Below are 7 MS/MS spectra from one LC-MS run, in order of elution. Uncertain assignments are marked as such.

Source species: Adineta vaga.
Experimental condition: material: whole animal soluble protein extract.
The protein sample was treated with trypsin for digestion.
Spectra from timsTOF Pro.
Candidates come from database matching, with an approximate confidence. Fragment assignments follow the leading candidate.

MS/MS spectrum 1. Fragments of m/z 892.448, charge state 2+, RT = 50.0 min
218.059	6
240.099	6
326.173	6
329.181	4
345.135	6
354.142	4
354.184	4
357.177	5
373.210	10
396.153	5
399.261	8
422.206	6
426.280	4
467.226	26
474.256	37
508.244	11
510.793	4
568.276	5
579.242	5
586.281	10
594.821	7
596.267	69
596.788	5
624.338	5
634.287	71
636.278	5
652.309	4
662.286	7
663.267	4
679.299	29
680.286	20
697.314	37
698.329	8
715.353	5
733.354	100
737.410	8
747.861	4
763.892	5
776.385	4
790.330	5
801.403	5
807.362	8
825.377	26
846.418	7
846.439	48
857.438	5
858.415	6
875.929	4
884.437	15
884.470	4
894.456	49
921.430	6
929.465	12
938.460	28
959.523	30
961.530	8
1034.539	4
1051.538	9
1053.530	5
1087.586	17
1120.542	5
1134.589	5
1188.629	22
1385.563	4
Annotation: b(2) 240.099 | int(INE) 357.177 | y(3) 373.210 | b(4) 467.226 | y(4) 474.256 | a(5) 568.276 | b(5)-NH3 579.242 | y(10)²⁺ 594.821 | b(5) 596.267 | y(5) 634.287 | b(6)-H2O 679.299 | b(6)-NH3 680.286 | b(6) 697.314 | y(6)-H2O 715.353 | y(6) 733.354 | y(13)-H2O²⁺ 763.892 | b(7)-H2O 807.362 | b(7) 825.377 | y(7) 846.439 | b(8)-NH3 921.430 | b(8) 938.460 | y(8) 959.523 | b(9) 1051.538 | y(9) 1087.586 | y(10) 1188.629
Ranked matches:
  [Glu->pyro-Glu]-EQINETQLIVC[Carbamidomethyl]TPEK 75%
  something else 25%

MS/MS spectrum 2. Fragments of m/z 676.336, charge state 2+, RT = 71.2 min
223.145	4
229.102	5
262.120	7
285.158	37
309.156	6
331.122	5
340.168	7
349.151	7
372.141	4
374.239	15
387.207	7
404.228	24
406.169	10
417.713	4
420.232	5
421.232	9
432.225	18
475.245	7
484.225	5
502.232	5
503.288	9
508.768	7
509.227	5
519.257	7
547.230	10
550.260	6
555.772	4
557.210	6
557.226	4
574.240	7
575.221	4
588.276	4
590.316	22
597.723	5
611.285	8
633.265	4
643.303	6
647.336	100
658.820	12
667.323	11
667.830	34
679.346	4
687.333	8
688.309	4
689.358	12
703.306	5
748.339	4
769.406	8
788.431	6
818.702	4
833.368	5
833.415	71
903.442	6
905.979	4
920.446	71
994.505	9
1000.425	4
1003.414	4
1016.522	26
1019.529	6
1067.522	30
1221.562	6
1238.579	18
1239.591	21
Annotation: int(NF) 262.120 | b(3) 285.158 | int(NFS) 349.151 | y(4) 374.239 | a(4) 404.228 | b(4) 432.225 | b(5)-NH3 502.232 | y(5) 503.288 | b(5) 519.257 | y(6) 590.316 | y(12)-NH3²⁺ 611.285 | y(7) 647.336 | precursor-H2O²⁺ 667.323 | precursor-NH3²⁺ 667.830 | b(6)-H2O 687.333 | b(6)-NH3 688.309 | y(8) 833.415 | y(9) 920.446 | y(10) 1067.522 | y(12)-NH3 1221.562 | y(12) 1238.579 | y(12) 13C 1239.591
Ranked matches:
  IGNFSWGSEGVAK 99%
Mods: none
From protein: 40S ribosomal protein S8 (BJG266_LOCUS36723, A0A813SN43)

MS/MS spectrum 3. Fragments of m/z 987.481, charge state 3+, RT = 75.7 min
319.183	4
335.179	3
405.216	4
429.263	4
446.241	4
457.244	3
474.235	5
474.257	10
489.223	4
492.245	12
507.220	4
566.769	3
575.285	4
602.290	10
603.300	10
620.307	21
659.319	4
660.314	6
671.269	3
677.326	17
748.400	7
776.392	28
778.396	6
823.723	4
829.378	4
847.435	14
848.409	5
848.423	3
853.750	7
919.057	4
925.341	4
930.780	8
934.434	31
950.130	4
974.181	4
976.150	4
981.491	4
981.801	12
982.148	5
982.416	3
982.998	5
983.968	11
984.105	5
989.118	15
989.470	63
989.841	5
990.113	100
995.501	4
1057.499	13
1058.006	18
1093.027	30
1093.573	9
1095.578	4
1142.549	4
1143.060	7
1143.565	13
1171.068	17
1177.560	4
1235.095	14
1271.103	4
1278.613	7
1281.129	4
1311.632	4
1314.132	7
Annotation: b(4) 405.216 | b(5)-H2O 474.235 | y(4) 474.257 | b(5) 492.245 | b(6)-H2O 602.290 | y(5) 603.300 | b(6) 620.307 | b(7)-H2O 659.319 | b(7) 677.326 | a(8) 748.400 | b(8) 776.392 | y(14)²⁺ 829.378 | b(9) 847.435 | y(25)³⁺ 930.780 | y(16)²⁺ 934.434 | precursor-H2O³⁺ 981.491 | precursor-NH3³⁺ 981.801 | y(17)²⁺ 983.968 | b(20)²⁺ 1057.499 | b(20)²⁺ 13C 1058.006 | y(19)²⁺ 1093.027 | b(11) 1093.573 | y(20)²⁺ 1142.549 | y(20)²⁺ 13C 1143.060 | y(20)²⁺ 13C2 1143.565 | y(21)²⁺ 1171.068 | y(22)²⁺ 1235.095 | y(23)²⁺ 1278.613 | y(24)²⁺ 1314.132
Ranked matches:
  IGYASQGVAFVPISGWH[Carbamidomethyl]GDNMIEPTEK 30%
  IGYASQGVAFVPISGWHGDNM[Carbamidomethyl]IEPTEK 25%
  IGYASQGVAFVPISGWHGD[Carbamidomethyl]NMIEPTEK 5%
  IGYASQGVAFVPISGWHGDNMIE[Carbamidomethyl]PTEK 5%
  something else 35%
Positional isomers that this scan does not fully resolve.

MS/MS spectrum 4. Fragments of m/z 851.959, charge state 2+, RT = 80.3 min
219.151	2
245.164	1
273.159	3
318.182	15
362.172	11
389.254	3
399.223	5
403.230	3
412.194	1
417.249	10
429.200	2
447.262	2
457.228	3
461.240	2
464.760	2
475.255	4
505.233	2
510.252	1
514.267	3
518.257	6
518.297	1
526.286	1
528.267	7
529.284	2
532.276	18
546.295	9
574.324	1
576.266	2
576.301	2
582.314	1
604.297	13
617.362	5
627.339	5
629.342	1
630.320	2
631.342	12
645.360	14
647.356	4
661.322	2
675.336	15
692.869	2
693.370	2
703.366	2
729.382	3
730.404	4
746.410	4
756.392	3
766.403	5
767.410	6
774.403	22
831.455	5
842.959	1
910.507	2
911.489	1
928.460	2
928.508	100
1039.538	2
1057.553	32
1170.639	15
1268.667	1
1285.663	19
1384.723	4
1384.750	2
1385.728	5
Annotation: b(3) 318.182 | int(FVD) 362.172 | a(4) 389.254 | y(3) 403.230 | b(4) 417.249 | int(VDLE) 457.228 | int(VFVD) 461.240 | y(8)²⁺ 464.760 | int(FVDL) 475.255 | b(5)-H2O 514.267 | y(4) 518.257 | int(PTVID) 526.286 | y(9)²⁺ 529.284 | b(5) 532.276 | a(6) 617.362 | y(5) 631.342 | b(6) 645.360 | y(12)²⁺ 692.869 | y(12)²⁺ 13C 693.370 | y(6) 730.404 | a(7) 746.410 | b(7)-H2O 756.392 | y(13)²⁺ 766.403 | b(7) 774.403 | y(7) 831.455 | y(8)-H2O 910.507 | y(8)-NH3 911.489 | y(8) 928.508 | y(9)-H2O 1039.538 | y(9) 1057.553 | y(10) 1170.639 | y(11) 1285.663 | y(12) 1384.723 | y(12) 13C 1385.728
Ranked matches:
  AVFVDLEPTVIDEVR with an M+1 precursor 90%
Mods: none

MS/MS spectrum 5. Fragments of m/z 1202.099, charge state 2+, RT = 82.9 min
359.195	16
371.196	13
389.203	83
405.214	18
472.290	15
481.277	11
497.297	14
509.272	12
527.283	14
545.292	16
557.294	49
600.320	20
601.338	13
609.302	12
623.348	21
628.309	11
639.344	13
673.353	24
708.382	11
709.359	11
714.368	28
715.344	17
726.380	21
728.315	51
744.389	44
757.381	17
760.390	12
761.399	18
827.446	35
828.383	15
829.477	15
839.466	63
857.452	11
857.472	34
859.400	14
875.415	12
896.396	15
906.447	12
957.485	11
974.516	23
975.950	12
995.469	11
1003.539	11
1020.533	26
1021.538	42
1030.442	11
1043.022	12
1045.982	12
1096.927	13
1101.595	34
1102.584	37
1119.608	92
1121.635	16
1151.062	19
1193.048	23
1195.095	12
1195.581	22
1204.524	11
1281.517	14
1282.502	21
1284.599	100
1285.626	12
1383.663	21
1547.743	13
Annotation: b(4) 359.195 | y(4)-H2O 371.196 | y(4) 389.203 | b(6)-H2O 527.283 | b(6) 545.292 | y(6) 557.294 | b(7) 673.353 | b(8)-H2O 726.380 | b(8) 744.389 | a(9) 829.477 | b(9)-H2O 839.466 | b(9) 857.472 | b(10) 1020.533 | b(11)-H2O 1101.595 | b(11)-NH3 1102.584 | b(11) 1119.608 | y(13) 1284.599 | y(14) 1383.663
Ranked matches:
  GSITSVQAIYVPADDLTDPAPATT 90%
Mods: none

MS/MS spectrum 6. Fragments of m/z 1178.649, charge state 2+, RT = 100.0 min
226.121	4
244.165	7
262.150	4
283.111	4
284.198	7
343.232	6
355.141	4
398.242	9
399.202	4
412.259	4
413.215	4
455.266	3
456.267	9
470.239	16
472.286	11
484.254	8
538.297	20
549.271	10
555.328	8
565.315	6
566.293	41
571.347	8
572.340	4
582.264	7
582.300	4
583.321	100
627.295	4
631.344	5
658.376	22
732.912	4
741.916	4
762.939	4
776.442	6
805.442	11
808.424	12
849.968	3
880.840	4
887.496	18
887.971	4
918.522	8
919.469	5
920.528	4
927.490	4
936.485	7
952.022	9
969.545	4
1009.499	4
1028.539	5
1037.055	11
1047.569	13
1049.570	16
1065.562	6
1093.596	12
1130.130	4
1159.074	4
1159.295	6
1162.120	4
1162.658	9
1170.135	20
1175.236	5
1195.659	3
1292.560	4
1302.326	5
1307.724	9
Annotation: nothing assigned
Ranked matches: unassigned

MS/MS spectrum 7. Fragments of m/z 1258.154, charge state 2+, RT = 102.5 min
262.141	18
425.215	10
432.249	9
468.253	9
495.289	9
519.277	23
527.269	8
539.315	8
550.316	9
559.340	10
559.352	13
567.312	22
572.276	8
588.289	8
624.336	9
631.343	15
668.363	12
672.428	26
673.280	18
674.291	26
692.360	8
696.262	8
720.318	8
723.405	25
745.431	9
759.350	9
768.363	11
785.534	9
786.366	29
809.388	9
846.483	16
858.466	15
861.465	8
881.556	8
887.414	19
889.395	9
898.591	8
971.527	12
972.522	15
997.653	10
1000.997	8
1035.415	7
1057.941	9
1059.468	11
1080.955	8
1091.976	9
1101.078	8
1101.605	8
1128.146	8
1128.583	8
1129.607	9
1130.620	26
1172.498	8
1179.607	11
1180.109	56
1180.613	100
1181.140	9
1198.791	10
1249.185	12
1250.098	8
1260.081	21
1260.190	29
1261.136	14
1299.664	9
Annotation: y(2) 262.141 | y(4) 432.249 | b(5) 495.289 | y(5) 519.277 | int(PQIEV) 567.312 | b(6) 624.336 | int(PQIEVT) 668.363 | b(7) 723.405 | b(9) 971.527 | b(9) 13C 972.522 | y(11) 1130.620 | y(22)²⁺ 1180.109 | y(22)²⁺ 13C 1180.613 | y(13)-NH3 1299.664
Ranked matches:
  GVPQIEVTFDIDAN[Deamidated]GILNVSAVDK 70%
  GVPQIEVTFDIDANGILN[Deamidated]VSAVDK 15%
  something else 15%
Positional isomers that this scan does not fully resolve.